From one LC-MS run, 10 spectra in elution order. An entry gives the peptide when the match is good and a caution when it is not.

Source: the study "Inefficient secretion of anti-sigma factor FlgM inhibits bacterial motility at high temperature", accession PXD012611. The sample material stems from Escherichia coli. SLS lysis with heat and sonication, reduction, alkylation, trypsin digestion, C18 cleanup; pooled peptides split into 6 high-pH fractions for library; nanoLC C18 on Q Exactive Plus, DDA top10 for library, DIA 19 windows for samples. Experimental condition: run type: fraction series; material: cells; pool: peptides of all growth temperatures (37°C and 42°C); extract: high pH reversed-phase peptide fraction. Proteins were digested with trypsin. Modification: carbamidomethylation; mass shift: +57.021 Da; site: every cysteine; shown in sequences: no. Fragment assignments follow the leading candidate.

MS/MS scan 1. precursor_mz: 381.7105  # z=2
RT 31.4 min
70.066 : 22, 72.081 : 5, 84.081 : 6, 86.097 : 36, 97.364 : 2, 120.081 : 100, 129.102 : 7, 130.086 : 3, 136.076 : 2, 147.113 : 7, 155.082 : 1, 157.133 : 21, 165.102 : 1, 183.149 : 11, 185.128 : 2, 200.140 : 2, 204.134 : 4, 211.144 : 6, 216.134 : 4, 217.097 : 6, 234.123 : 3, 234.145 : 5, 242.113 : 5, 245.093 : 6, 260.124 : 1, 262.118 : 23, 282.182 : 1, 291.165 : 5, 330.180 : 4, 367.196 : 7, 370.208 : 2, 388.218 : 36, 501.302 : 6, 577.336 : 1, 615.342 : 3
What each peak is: imm P (70.066) | imm K-NH3 (84.081) | imm L/I (86.097) | imm F (120.081) | y1-H2O (129.102) | y1-NH3 (130.086) | y1 (147.113) | internal PG (155.082) | internal IP-CO (183.149) | internal IP (211.144) | y2-H2O (216.134) | a2 (234.123) | y2 (234.145) | internal PGS (242.113) | b2-NH3 (245.093) | b2 (262.118) | y3 (291.165) | y4-H2O (370.208) | y4 (388.218) | y5 (501.302) | y6 (615.342)
Sequence: FNIPGSK
Match probability: 99%
Competing matches: none close
Chemical formula: C35H55N9O10
Mass error: -1.0 ppm

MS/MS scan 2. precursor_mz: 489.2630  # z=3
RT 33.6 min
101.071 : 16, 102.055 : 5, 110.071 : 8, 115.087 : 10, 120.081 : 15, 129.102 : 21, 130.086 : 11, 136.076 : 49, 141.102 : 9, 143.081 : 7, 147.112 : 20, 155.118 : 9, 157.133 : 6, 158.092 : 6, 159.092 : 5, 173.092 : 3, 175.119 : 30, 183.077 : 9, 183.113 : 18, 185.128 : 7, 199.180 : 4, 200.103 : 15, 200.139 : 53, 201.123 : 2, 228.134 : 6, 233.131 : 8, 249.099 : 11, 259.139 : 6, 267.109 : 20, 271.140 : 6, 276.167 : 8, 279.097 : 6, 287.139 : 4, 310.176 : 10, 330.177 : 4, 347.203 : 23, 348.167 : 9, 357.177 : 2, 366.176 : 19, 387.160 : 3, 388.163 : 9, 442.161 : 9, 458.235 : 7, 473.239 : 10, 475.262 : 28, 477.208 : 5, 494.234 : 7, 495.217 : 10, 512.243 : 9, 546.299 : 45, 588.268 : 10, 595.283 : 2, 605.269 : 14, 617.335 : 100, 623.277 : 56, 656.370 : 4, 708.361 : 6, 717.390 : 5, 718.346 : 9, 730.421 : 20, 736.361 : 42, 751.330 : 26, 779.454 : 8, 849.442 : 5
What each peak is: imm Q (101.071) | a1 (102.055) | imm H (110.071) | internal AA-CO (115.087) | internal AA (143.081) | internal LA-CO (157.133) | y1-NH3 (158.092) | internal AT (173.092) | y1 (175.119) | internal LA (185.128) | internal AQ (200.103) | b2-H2O (249.099) | y2-NH3 (259.139) | b2 (267.109) | internal AAQ (271.140) | y2 (276.167) | y3-NH3 (330.177) | y3 (347.203) | b3-H2O (348.167) | internal VEQ (357.177) | b3 (366.176) | y4-NH3 (458.235) | y4 (475.262) | b4-H2O (477.208) | internal HVEQ (494.234) | b4 (495.217) | y5 (546.299) | a5 (595.283) | b5-H2O (605.269) | y6 (617.335) | b5 (623.277) | a6 (708.361) | b6-H2O (718.346) | y7 (730.421) | b6 (736.361) | b7 (849.442)
Sequence: EHVEQILAAQATR
Match probability: 99%
Competing matches: none close
Chemical formula: C62H104N20O21
Mass error: -0.9 ppm

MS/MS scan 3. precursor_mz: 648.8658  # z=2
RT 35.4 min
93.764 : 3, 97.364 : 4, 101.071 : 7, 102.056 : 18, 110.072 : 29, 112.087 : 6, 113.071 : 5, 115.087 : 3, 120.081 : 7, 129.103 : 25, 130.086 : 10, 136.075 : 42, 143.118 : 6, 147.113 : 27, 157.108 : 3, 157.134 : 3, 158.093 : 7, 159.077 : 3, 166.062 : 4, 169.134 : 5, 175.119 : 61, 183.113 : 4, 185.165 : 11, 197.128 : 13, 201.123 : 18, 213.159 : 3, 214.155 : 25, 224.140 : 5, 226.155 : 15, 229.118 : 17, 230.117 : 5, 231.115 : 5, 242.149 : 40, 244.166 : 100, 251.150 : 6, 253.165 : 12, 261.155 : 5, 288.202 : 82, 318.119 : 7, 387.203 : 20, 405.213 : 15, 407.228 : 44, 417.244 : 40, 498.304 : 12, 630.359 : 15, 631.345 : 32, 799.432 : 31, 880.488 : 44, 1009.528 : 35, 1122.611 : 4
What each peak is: a1 (102.056) | imm R-NH3 (112.087) | y1-H2O (157.108) | y1-NH3 (158.093) | y1 (175.119) | a2 (201.123) | b2 (229.118) | y2 (288.202) | y3 (417.244) | b4 (498.304) | y7 (799.432) | b8 (880.488) | b9 (1009.528) | b10 (1122.611)
Sequence: EVLRPVADELR
Match probability: 99%
Competing matches: none close
Chemical formula: C56H97N17O18
Mass error: -2.1 ppm

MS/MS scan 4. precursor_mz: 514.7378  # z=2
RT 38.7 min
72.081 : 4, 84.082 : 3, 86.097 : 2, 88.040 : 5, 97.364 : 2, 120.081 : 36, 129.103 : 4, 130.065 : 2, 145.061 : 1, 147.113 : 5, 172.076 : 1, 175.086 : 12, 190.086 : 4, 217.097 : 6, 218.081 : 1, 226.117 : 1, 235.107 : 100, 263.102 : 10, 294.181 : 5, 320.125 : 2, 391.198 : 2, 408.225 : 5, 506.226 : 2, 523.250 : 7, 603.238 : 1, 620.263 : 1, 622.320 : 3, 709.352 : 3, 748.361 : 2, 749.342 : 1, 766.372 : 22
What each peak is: imm V (72.081) | imm K-NH3 (84.082) | a1 (88.040) | imm F (120.081) | y1-H2O (129.103) | internal GS (145.061) | y1 (147.113) | a2 (235.107) | b2 (263.102) | y2 (294.181) | b3 (320.125) | y3-NH3 (391.198) | y3 (408.225) | b5 (506.226) | y4 (523.250) | b6-H2O (603.238) | y5 (622.320) | y6 (709.352) | y7-H2O (748.361) | y7-NH3 (749.342) | y7 (766.372)
Sequence: DFGSVDNFK
Match probability: 99%
Competing matches: none close
Chemical formula: C46H65N11O16
Mass error: -0.0 ppm

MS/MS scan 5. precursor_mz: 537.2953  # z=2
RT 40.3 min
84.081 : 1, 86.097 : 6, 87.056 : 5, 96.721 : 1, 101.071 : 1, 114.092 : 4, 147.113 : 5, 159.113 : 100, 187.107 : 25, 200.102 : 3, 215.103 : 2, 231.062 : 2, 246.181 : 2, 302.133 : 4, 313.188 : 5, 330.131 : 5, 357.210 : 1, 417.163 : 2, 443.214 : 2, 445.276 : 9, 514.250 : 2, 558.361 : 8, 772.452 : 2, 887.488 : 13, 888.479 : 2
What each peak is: imm K-NH3 (84.081) | imm L/I (86.097) | imm Q (101.071) | y1 (147.113) | a2 (159.113) | b2 (187.107) | internal AQ (200.102) | internal VD (215.103) | internal DD (231.062) | y2 (246.181) | b3 (302.133) | internal IAQ (313.188) | internal VDD (330.131) | y3-NH3 (357.210) | b4 (417.163) | internal DDVI (443.214) | y4 (445.276) | y5 (558.361) | y7 (772.452) | y8 (887.488)
Sequence: SVDDVIAQVK
Match probability: 99%
Competing matches: none close
Chemical formula: C46H80N12O17
Mass error: -0.4 ppm

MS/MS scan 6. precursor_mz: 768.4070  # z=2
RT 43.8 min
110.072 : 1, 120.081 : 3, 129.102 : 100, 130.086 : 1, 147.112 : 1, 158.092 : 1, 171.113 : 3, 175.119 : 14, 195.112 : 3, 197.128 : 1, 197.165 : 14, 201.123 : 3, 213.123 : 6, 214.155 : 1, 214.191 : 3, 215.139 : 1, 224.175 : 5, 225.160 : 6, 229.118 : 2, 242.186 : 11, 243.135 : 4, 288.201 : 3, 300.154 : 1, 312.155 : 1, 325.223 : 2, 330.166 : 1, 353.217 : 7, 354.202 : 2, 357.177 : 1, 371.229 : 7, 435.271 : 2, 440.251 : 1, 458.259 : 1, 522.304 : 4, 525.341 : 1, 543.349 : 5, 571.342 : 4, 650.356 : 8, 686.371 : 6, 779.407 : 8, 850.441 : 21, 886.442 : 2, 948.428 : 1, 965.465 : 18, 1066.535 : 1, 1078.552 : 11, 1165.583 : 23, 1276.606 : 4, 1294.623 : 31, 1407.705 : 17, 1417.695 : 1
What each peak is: imm F (120.081) | y1-NH3 (158.092) | y1 (175.119) | internal SL (201.123) | a2 (214.191) | internal LE-CO (215.139) | b2-H2O (224.175) | b2-NH3 (225.160) | internal LD (229.118) | b2 (242.186) | internal LE (243.135) | y2 (288.201) | internal LDA (300.154) | internal LES-H2O (312.155) | internal LES (330.166) | b3-H2O (353.217) | b3-NH3 (354.202) | b3 (371.229) | y3 (435.271) | b4-H2O (440.251) | b4 (458.259) | y4 (522.304) | a5 (543.349) | b5 (571.342) | y5 (650.356) | b6 (686.371) | y6 (779.407) | y7 (850.441) | b8 (886.442) | y8 (965.465) | y9 (1078.552) | y10 (1165.583) | y11-H2O (1276.606) | y11 (1294.623) | y12 (1407.705)
Sequence: KLESLDAEQSFIR
Match probability: 99%
Competing matches: none close
Chemical formula: C67H110N18O23
Mass error: +0.2 ppm

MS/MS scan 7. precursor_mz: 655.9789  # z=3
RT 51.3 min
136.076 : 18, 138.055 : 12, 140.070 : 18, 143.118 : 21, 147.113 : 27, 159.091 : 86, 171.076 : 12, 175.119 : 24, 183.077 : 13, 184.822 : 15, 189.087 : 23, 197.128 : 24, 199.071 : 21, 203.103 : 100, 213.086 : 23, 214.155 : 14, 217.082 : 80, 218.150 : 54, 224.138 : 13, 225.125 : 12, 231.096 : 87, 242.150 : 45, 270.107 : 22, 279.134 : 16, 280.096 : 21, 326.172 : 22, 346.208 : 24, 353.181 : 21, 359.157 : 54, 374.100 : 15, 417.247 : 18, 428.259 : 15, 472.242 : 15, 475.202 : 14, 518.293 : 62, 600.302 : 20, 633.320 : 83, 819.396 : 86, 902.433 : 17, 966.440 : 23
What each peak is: y1 (147.113) | imm W (159.091) | internal DT-CO (189.087) | internal DT-H2O (199.071) | a2 (203.103) | b2-H2O (213.086) | internal QL-CO (214.155) | internal DT (217.082) | y2 (218.150) | b2 (231.096) | internal QL (242.150) | y3 (346.208) | b3 (359.157) | y4 (417.247) | b4 (472.242) | y8-NH3^2+ (475.202) | y5 (518.293) | b5 (600.302) | y6 (633.320) | y7 (819.396) | y8-CH4SO (902.433) | y8 (966.440)
Sequence: TEQLQLDTAM[Oxidation]WDTAQAK
Match probability: 99%
Competing matches: none close
Chemical formula: C83H132N22O31S
Mass error: -0.0 ppm

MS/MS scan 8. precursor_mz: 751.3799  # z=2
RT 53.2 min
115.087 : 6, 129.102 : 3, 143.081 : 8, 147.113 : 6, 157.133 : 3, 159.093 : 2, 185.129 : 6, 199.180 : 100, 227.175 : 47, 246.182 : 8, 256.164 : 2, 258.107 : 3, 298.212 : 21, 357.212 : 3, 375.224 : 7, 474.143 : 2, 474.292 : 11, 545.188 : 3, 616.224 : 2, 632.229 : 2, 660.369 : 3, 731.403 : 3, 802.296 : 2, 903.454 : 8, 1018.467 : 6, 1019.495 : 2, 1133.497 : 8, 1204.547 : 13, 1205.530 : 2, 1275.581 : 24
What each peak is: no assignments
Sequence: none found

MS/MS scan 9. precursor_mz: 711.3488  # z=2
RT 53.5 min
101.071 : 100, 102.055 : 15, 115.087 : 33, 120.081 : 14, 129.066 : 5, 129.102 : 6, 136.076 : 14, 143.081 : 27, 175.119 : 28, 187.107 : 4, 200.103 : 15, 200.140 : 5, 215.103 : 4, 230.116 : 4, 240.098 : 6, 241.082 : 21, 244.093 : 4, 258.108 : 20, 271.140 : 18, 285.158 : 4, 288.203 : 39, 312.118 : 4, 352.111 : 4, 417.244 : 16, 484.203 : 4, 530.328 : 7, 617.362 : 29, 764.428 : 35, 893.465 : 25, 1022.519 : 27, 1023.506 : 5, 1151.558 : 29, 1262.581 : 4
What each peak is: imm Q (101.071) | imm E (102.055) | a2 (115.087) | imm F (120.081) | b2 (143.081) | y1 (175.119) | internal AQ (200.103) | internal QE-H2O (240.098) | internal QE (258.108) | b3 (271.140) | y2 (288.203) | y3 (417.244) | y4 (530.328) | y5 (617.362) | y6 (764.428) | y7 (893.465) | y8 (1022.519) | y9 (1151.558) | y10-NH3 (1262.581)
Sequence: AAQEEEFSLELR
Match probability: 99%
Competing matches: none close
Chemical formula: C61H96N16O23
Mass error: -0.3 ppm

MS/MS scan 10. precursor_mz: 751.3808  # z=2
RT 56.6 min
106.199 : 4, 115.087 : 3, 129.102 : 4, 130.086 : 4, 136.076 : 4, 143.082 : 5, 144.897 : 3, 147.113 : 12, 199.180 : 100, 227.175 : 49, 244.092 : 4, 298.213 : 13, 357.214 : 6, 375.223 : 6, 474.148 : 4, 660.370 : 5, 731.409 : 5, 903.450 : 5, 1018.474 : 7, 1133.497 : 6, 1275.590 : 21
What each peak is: no assignments
Sequence: unidentified